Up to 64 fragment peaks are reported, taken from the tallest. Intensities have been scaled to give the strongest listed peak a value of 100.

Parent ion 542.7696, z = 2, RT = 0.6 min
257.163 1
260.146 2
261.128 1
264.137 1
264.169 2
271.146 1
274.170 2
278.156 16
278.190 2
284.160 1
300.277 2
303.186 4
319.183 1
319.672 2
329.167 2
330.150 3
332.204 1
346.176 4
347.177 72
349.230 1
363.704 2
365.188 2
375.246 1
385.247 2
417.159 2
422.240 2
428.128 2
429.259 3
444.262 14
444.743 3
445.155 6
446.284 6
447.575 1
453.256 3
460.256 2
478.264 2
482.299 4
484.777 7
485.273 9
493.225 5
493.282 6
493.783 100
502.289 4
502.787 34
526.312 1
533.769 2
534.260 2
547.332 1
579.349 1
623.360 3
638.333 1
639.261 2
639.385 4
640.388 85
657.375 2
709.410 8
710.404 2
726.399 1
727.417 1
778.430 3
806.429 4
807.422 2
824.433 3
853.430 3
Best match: R(+6)DS(ph)PPPPAR(+6)
Certainty: almost certain
Modifications: a heavy SILAC label on R1, phosphorylation on S3 and a heavy SILAC label on R9
Molecular formula: C30[13C]12H70N15O16P
Monoisotopic mass: 1083.5265 Da
Matched intensity: 69%
Protein: Serine/threonine-protein kinase PAK 4 (PAK4, O96013)
Protein positions: 102-110
Species: Homo sapiens
Neutral mass: 1083.525 Da
Annotated peaks:
260.146 b2-H2O
261.128 b2-NH3
271.146 b5-H3PO4++
278.156 b2
319.672 b6-H3PO4++
332.204 y3-NH3
347.177 b3-H3PO4
349.230 y3
417.159 a3
428.128 b3-NH3
429.259 y4-NH3
445.155 b3
446.284 y4
460.256 internal PPPPA
493.783 p-H3PO4++
526.312 y5-NH3
533.769 p-H2O++
534.260 p-NH3++
623.360 y6-NH3
638.333 b6-H3PO4
639.261 b5
640.388 y6
709.410 y7-H3PO4
806.429 b8-H3PO4
824.433 y8-H3PO4

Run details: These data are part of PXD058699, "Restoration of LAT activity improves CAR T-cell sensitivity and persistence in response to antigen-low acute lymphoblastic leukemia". The sample material stems from Homo sapiens. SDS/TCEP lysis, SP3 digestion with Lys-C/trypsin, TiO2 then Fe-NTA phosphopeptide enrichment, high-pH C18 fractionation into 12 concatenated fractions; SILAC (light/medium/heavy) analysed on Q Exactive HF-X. Conditions of this sample: strain: Jurkat (CD22BBz CAR clone) co-incubated with NALM6; material: cells; time: 15 min co-incubation; extract: phosphopeptides (TiO2 and Fe-NTA enrichment); fraction: high pH fraction 5. The proteins had been digested by trypsin. Instrument used: Q Exactive HF-X. Fragmentation used: HCD.